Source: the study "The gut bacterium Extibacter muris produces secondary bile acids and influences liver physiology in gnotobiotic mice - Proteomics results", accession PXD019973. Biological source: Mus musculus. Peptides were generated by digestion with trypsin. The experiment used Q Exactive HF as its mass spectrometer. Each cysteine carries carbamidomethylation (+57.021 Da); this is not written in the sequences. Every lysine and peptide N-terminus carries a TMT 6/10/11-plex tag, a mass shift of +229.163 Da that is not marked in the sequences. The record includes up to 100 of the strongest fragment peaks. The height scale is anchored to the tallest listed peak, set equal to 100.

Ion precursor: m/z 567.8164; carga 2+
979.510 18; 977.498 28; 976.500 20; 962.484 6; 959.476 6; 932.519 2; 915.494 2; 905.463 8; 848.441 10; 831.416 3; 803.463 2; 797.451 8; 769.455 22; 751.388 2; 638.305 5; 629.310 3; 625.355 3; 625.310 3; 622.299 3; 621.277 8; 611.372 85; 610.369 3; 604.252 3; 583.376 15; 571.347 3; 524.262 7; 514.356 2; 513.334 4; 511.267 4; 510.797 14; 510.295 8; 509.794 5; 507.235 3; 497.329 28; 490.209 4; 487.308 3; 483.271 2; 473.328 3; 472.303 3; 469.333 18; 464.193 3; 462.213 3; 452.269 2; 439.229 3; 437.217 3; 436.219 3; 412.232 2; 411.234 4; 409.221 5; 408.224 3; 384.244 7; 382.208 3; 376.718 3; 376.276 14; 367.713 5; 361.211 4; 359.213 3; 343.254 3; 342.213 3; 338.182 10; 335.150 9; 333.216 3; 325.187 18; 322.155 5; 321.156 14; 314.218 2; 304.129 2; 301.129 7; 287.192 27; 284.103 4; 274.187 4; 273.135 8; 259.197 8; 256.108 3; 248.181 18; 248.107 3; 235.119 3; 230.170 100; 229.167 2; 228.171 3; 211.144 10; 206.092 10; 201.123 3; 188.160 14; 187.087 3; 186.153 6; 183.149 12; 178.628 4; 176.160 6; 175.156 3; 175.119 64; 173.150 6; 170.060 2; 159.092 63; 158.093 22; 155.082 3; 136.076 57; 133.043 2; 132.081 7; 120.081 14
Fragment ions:
175.119	y1
338.182	y2
524.262	y3
638.305	y4
751.388	y5
848.441	y6
287.192	b1
384.244	b2
497.329	b3
611.372	b4
797.451	b5
158.093	y1-NH3
321.156	y2-NH3
507.235	y3-NH3
621.277	y4-NH3
831.416	y6-NH3
259.197	a1
469.333	a3
583.376	a4
769.455	a5
183.149	internal-PL-CO
211.144	internal-PL
273.135	internal-NW-CO
301.129	internal-NW
325.187	internal-PLN
464.193	internal-NWY
511.267	internal-PLNW
136.076	imm. Y
159.092	imm. W
230.170	intact tag
Candidate sequences: {"GPLNWYR": "high"}
Formula: C51[13C]4H80N13[15N]O12; Monoisotopic mass: 1133.6185 Da; Precursor error: -0.2 ppm; Intensity explained: 64%; Bonds covered: 6 of 6; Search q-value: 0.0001; Protein match: Bifunctional epoxide hydrolase 2 (Ephx2, P34914); Location: 460-466; Protein's organism: Mus musculus; Observed mass: 1133.618 Da